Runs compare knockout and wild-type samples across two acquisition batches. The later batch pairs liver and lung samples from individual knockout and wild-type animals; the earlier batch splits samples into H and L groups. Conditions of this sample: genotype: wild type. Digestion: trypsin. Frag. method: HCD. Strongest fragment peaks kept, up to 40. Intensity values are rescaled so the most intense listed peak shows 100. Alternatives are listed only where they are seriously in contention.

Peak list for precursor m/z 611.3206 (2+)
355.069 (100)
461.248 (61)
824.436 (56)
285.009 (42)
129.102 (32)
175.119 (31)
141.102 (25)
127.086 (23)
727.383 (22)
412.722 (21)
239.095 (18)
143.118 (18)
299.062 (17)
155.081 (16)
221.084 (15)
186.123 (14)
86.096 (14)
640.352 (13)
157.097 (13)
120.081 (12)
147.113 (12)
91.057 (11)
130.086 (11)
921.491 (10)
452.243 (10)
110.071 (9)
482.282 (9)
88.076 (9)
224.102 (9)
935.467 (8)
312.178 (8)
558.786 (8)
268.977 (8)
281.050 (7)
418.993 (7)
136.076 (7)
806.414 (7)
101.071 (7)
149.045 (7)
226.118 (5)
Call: VGSGPPSGTGLHR (99%)
Mods: none; Calculated monoisotopic mass: 1220.6262 Da; Precursor mass error: +0.4 ppm; Matched intensity: 49%; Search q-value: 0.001; Measured neutral mass: 1220.627 Da; Specificity: one end was not made by the enzyme; Residues the ladder does not order: V1-G2, S3-G4, G8-T9, G10-L11
Assignments: {"175.119": "y1", "312.178": "y2", "482.282": "y4", "640.352": "y6", "727.383": "y7", "824.436": "y8", "412.722": "y8++", "921.491": "y9", "461.248": "y9++", "157.097": "b2", "452.243": "y9-H2O++", "226.118": "b3-H2O", "129.102": "a2", "127.086": "int(GP-CO)", "155.081": "int(GP)", "86.096": "L/I immonium", "110.071": "H immonium"}